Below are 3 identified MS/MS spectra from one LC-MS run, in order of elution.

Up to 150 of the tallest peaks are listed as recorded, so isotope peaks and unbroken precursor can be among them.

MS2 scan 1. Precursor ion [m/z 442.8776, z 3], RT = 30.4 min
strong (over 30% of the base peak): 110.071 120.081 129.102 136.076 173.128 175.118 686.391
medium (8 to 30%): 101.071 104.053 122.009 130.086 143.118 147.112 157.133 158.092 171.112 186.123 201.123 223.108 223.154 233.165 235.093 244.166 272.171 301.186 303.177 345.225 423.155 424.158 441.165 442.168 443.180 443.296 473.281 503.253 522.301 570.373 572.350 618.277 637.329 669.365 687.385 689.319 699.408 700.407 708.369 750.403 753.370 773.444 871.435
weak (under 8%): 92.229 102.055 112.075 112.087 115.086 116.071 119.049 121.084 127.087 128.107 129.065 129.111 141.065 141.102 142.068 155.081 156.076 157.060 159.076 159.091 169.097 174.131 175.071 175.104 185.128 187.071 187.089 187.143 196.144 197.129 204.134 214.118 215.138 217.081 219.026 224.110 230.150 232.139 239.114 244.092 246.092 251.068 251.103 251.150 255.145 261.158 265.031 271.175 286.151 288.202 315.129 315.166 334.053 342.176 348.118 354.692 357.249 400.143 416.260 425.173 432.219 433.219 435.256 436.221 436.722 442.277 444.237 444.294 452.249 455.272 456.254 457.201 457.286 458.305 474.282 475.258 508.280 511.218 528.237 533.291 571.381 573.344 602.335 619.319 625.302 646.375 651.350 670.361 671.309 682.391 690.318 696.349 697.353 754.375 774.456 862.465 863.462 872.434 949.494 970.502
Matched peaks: {"102.055": "imm E", "112.087": "imm R-NH3", "129.102": "y1-H2O", "130.086": "y1-NH3", "136.076": "imm Y", "147.112": "y1", "186.123": "y2-H2O", "204.134": "y2", "235.093": "a2", "301.186": "y3", "457.286": "y4", "475.258": "y8++", "570.373": "y5", "571.381": "y5 isotope", "682.391": "y6-NH3", "699.408": "y6", "700.407": "y6 isotope", "862.465": "y7", "863.462": "y7 isotope", "949.494": "y8"}
Peptide candidates:
- LC[+45.9877]DSYEIRPGK: 90%
Observed mass: 1325.611 Da

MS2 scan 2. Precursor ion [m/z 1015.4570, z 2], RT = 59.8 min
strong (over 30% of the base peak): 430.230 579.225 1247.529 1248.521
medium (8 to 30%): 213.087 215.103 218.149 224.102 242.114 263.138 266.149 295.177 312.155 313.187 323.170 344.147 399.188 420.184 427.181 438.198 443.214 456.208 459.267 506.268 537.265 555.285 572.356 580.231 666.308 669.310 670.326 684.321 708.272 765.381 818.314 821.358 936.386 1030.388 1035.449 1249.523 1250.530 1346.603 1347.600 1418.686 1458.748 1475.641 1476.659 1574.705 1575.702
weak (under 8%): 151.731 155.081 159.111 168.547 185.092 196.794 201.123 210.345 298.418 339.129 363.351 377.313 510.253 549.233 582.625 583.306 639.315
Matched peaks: {"155.081": "b2", "185.092": "int PS", "201.123": "y2-NH3", "213.087": "int PD", "215.103": "int VD", "218.149": "y2", "224.102": "b3-H2O", "242.114": "b3", "312.155": "int VPD", "323.170": "b4-H2O", "344.147": "int DVE", "399.188": "int PSVD", "427.181": "int PDVD", "430.230": "y4", "438.198": "b5-H2O", "443.214": "int VDVE", "456.208": "b5", "537.265": "b6-H2O", "555.285": "b6", "579.225": "y5", "580.231": "y5 isotope", "666.308": "b7-H2O", "669.310": "int PDVDLE", "684.321": "b7", "708.272": "y6", "765.381": "b8-H2O", "821.358": "y7", "936.386": "y8", "1035.449": "y9", "1247.529": "y11", "1346.603": "y12", "1347.600": "y12 isotope", "1475.641": "y13", "1574.705": "y14", "1575.702": "y14 isotope"}
Peptide candidates:
- GPSVDVEVPDVDLEC[+45.9877]PDAK: 90%
Observed mass: 2028.899 Da

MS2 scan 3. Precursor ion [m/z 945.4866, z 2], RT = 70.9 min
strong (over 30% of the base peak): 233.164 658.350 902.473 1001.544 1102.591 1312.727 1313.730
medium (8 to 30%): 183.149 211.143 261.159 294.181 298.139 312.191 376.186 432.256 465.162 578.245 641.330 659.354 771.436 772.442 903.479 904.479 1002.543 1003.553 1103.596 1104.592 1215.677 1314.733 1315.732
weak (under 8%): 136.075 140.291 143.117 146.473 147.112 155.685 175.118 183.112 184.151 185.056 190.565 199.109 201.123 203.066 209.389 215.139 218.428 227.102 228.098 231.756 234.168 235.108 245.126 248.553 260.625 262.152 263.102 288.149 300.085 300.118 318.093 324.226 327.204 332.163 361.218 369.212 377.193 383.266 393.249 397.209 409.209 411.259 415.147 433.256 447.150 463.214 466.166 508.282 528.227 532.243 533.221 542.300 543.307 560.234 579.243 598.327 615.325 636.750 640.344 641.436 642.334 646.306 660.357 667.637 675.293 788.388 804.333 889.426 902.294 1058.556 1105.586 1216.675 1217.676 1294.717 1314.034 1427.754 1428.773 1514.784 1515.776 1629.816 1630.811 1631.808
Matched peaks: {"175.118": "y1", "183.112": "int TV-H2O", "183.149": "int PI-CO", "184.151": "int PI-CO isotope", "185.056": "int DS-H2O", "199.109": "int PE-CO", "201.123": "int TV", "203.066": "int DS", "211.143": "int PI", "215.139": "int IT", "227.102": "int PE", "233.164": "a2", "234.168": "a2 isotope", "235.108": "int FD-CO", "245.126": "y2-NH3", "261.159": "b2", "262.152": "y2", "263.102": "int FD", "294.181": "int PIT-H2O", "298.139": "int PEA", "300.085": "int DSD-H2O", "300.118": "int SDP", "312.191": "int PIT", "318.093": "int DSD", "332.163": "int TVM", "361.218": "y3", "376.186": "b3", "397.209": "int PEAV", "411.259": "int PITV", "415.147": "int DSDP", "432.256": "y4", "433.256": "y4 isotope", "463.214": "b4", "465.162": "int FDSD", "466.166": "int FDSD isotope", "542.300": "int PITVM", "543.307": "int PITVM isotope", "560.234": "b5-H2O", "578.245": "b5", "640.344": "y6-H2O", "641.330": "y6-NH3", "642.334": "y6-NH3 isotope", "658.350": "y6", "659.354": "y6 isotope", "660.357": "y6 2nd isotope", "675.293": "b6", "771.436": "y7", "772.442": "y7 isotope", "788.388": "b7", "889.426": "b8", "902.473": "y8", "903.479": "y8 isotope", "904.479": "y8 2nd isotope", "1001.544": "y9", "1002.543": "y9 isotope", "1003.553": "y9 2nd isotope", "1102.591": "y10", "1103.596": "y10 isotope", "1104.592": "y10 2nd isotope", "1105.586": "y10 3rd isotope", "1215.677": "y11", "1216.675": "y11 isotope", "1217.676": "y11 2nd isotope", "1294.717": "y12-H2O", "1312.727": "y12", "1313.730": "y12 isotope", "1314.733": "y12 2nd isotope", "1315.732": "y12 3rd isotope", "1427.754": "y13", "1514.784": "y14", "1515.776": "y14 isotope", "1629.816": "y15", "1630.811": "y15 isotope", "1631.808": "y15 2nd isotope"}
Peptide candidates:
- LFDSDPITVMIPEAVSR: 99%
Error: -1.0 ppm; Observed mass: 1888.959 Da

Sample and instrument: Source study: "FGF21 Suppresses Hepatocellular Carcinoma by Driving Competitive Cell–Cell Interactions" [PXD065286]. Species sampled: Canis lupus familiaris. Conditions of this sample: strain: MDCK; material: cells; genotype: FLAG-tagged ASK1 stable expression with tetracycline-inducible Scrib shRNA; extract: biotin switch, anti-FLAG immunoprecipitation of ASK1, trypsin digest. The protein sample was treated with trypsin for digestion. Measured on Q Exactive.